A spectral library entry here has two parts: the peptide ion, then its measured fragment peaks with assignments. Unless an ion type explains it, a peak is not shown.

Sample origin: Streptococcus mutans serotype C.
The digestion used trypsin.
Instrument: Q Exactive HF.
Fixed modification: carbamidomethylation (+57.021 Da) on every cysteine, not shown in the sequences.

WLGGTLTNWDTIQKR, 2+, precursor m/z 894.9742
[
1489.779, 100 <y13>
1472.744, 17 <y13-NH3>
1471.747, 6 <y13-H2O>
1432.731, 16 <y12>
1375.730, 8 <y11>
1274.681, 38 <y10>
1161.603, 84 <y9>
1144.556, 7 <b10>
1060.550, 53 <y8>
1043.513, 15 <y8-NH3>
946.512, 34 <y7>
886.465, 9 <precursor-NH3²⁺>
801.930, 7 <y14²⁺>
760.428, 32 <y6>
745.390, 18 <y13²⁺>
645.401, 49 <y5>
544.358, 7 <y4>
497.249, 5 <b5-H2O>
431.270, 17 <y3>
357.193, 5 <b3>
329.183, 7 <int LTN>
311.170, 17 <int LTN-H2O>
303.212, 8 <y2>
300.170, 24 <b2>
272.175, 94 <a2>
216.096, 6 <int TN>
175.119, 32 <y1>
159.091, 45 <imm(W)>
158.091, 5 <y1-NH3>
]
Estimated confidence: near certain

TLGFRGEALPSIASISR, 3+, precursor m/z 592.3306
[
945.515, 81 <b9>
917.514, 73 <a9>
832.430, 87 <b8>
830.471, 100 <y8>
804.439, 12 <a8>
761.390, 16 <b7>
733.421, 83 <y7>
646.386, 38 <y6>
533.303, 75 <y5>
462.262, 29 <y4>
415.739, 19 <y8²⁺>
215.138, 16 <b2>
201.123, 46 <int SI>
187.144, 70 <a2>
185.092, 16 <int PS>
183.112, 12 <int SI-H2O>
175.118, 32 <y1>
173.128, 52 <int SI-CO>
167.081, 14 <int PS-H2O>
159.076, 19 <int AS>
158.092, 9 <y1-NH3>
157.096, 14 <int PS-CO>
]
Estimated confidence: near certain

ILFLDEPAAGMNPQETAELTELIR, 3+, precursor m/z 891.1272
[
1399.723, 76 <y12>
1302.681, 36 <y11>
1174.634, 100 <y10>
1045.589, 91 <y9>
944.540, 95 <y8>
873.505, 68 <y7>
744.449, 53 <y6>
700.374, 16 <y12²⁺>
631.376, 42 <y5>
584.343, 16 <b5-H2O>
542.239, 32 <int PAAGMN>
530.327, 13 <y4>
489.268, 13 <int LFLD>
401.287, 19 <y3>
376.186, 13 <int FLD>
374.244, 19 <b3>
358.162, 12 <int LDE>
288.200, 13 <y2>
261.160, 10 <int LF>
233.163, 14 <int LF-CO>
229.117, 12 <int LD>
227.175, 62 <b2>
226.118, 63 <int PQ>
212.103, 10 <int NP>
199.181, 51 <a2>
]
Estimated confidence: near certain